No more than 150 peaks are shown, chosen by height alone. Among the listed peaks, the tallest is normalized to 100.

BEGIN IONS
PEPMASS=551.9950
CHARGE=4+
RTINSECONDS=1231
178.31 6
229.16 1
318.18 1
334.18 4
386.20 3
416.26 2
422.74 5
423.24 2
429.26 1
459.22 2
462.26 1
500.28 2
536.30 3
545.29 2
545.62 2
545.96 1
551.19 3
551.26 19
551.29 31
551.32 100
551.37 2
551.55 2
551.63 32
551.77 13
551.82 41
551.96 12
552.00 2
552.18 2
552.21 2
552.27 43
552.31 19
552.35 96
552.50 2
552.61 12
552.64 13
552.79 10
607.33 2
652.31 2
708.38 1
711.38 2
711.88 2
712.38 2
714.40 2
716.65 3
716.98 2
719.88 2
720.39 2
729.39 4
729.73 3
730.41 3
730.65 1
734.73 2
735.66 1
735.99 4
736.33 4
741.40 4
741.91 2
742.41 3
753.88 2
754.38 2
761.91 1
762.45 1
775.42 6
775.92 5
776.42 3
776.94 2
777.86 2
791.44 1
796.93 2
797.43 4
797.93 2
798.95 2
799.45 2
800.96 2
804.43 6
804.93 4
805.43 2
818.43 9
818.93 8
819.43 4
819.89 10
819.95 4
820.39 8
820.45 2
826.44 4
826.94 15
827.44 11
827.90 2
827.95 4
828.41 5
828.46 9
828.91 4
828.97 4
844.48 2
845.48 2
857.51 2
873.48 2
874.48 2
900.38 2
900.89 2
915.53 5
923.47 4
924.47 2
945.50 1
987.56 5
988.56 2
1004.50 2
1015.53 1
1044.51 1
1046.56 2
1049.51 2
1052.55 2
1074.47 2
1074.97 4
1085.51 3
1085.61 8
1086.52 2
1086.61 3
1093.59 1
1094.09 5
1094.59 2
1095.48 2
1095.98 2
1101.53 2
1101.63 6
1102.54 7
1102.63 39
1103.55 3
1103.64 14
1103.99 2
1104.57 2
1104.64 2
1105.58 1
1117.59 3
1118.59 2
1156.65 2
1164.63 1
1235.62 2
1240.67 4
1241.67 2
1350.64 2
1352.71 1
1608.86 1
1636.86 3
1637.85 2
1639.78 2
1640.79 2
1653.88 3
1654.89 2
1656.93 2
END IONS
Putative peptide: LC[Carbamidomethyl]DTMNEKC[Carbamidomethyl]KPTC[Carbamidomethyl]SGTRF (60%)
Measured neutral mass: 2203.951 Da
Fragment assignments: 900.38 [c15(2+)], 552.00 [prec(4+)], 735.66 [prec(3+)]

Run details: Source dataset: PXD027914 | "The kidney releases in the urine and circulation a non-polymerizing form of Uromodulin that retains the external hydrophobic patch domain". The analysed material came from Homo sapiens. The sample: method: Orbitrap Fusion Lumos, chymotrypsin digest, EThcD. Protease for the digest: chymotrypsin. Method used for fragmentation: EThcD.